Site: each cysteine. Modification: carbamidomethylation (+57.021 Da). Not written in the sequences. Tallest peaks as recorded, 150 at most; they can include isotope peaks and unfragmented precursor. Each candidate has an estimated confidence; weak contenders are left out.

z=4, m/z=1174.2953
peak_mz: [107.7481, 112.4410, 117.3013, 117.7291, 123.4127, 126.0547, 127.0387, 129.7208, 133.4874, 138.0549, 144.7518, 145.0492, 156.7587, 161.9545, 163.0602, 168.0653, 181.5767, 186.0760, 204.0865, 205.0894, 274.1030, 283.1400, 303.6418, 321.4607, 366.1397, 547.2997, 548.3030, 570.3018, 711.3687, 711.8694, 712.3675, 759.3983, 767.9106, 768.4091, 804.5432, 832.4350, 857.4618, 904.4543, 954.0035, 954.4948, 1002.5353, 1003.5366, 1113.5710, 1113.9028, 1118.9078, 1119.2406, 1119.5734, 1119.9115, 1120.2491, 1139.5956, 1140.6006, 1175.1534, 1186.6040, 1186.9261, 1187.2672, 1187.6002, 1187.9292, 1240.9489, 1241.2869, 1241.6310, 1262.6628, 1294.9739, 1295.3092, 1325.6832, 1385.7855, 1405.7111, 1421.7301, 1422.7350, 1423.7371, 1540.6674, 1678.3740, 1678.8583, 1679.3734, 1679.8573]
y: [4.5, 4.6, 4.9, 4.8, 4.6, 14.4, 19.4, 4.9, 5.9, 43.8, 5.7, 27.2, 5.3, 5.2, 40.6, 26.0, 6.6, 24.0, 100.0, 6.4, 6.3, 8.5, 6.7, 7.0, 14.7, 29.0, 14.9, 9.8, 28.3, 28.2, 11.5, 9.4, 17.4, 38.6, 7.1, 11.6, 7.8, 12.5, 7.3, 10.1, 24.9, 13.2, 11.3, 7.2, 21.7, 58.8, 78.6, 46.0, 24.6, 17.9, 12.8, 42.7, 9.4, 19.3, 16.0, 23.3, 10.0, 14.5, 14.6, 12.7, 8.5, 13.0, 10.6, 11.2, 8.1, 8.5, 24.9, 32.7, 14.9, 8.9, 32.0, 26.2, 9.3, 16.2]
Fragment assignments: HexNAc (204.0865), Y1+++ M+2 (1119.5734), Y1+++ M+1 (1119.2406), Y1+++ M+3 (1119.9115), HexNAc fragment (138.0549), y14++ M+1 (768.4091), y13 M+1 (1422.7350), y4 (547.2997), y13++ (711.3687), y13++ M+1 (711.8694), HexNAc-2H2O (168.0653), y9 (1002.5353), y13 (1421.7301), HexNAc-H2O (186.0760), Y1+++ (1118.9078), y10 (1139.5956), y14++ (767.9106), y4 M+1 (548.3030), y13 M+2 (1423.7371), HexHexNAc (366.1397), y9 M+1 (1003.5366), y10 M+1 (1140.6006), y17++ (904.4543), y7 (832.4350), y13++ M+2 (712.3675), y10++ (570.3018), Y2+++ (1186.6040), y14-NH3++ (759.3983), internal-PNA (283.1400), HexNAc M+1 (205.0894), internal-SAD (274.1030)
Ranking:
1) RAFIN(HexNAc2Hex7)GTGVETVVSADLPNAHGLAVDWVSR via the M+2 peak 90%
PTMs: an N-glycan of composition HexNAc2Hex7 on N5
Formula: C197H315N43O88
Source protein: Prolow-density lipoprotein receptor-related protein 1 (LRP1, Q07954)
Position in protein: 1641-1670
Neutral mass: 4693.152 Da (M+2 peak)
Residues whose order the peaks leave open: R1-V13, S14-D16, P18-A20, G22-L23, A24-D26, W27-R30

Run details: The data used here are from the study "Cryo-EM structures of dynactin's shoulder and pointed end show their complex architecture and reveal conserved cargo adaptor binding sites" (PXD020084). Sample source (organism): Homo sapiens. Sample details: run type: fraction series; material: purified dynactin complex from brain; treatment: BS3 crosslinking; dose: 1.5 mM BS3; time: 2 hours crosslinking at 4 °C; extract: peptide size exclusion crosslink enrichment; fraction: SEC fraction 10. The sample was digested using trypsin. Analysis was carried out on Orbitrap Fusion Lumos.